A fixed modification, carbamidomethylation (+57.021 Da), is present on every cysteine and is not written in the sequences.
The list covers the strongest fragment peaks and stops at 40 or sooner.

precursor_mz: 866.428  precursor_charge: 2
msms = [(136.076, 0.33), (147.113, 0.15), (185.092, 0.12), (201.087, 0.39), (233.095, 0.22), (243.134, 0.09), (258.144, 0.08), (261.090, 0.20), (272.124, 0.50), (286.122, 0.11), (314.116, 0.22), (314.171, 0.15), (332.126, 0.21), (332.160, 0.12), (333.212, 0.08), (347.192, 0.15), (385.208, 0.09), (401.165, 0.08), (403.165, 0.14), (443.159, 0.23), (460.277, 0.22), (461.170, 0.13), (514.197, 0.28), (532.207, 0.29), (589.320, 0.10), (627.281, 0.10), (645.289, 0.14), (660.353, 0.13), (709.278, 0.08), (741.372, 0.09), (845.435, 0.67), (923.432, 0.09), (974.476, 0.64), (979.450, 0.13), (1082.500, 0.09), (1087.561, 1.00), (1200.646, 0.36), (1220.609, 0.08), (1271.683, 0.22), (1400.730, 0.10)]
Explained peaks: 147.113 [y1+]; 347.192 [y3+]; 460.277 [y4+]; 589.320 [y5+]; 660.353 [y6+]; 845.435 [y8+]; 974.476 [y9+]; 1087.561 [y10+]; 1200.646 [y11+]; 1271.683 [y12+]; 1400.730 [y13+]; 261.090 [b2+]; 332.126 [b3+]; 461.170 [b4+]; 532.207 [b5+]; 645.289 [b6+]; 258.144 [y2-H2O+]; 314.116 [b3-H2O+]; 443.159 [b4-H2O+]; 514.197 [b5-H2O+]; 627.281 [b6-H2O+]; 233.095 [a2+]; 201.087 [int. AE]; 243.134 [int. IE]; 272.124 [int. AEA]; 314.171 [int. EAI]; 385.208 [int. AEAI]; 403.165 [int. MAEA]
Match: EMAEAIIEGQAELAEK
Conf.: near certain, 99%
Alternatives: none found
Mods: none
Theoretical neutral mass: 1730.8397 Da
Bond coverage: 12 of 15
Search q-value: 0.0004
Order not fixed by the main ion series: E1-M2, G9-Q10, A14-E15

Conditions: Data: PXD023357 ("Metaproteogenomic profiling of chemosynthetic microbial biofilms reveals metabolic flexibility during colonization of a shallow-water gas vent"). Recorded for this sample: organism: microbial mat metagenome (Epsilon- and Gammaproteobacteria); material: filamentous microbial biofilm; setting: shallow-water marine gas vent, about 3 m depth; extract: total protein, Laemmli buffer and urea, in-gel trypsin digest; method: label-free nanoLC-MS/MS, C18, Q Exactive HF, data-dependent acquisition. Peptides were produced with trypsin as the protease.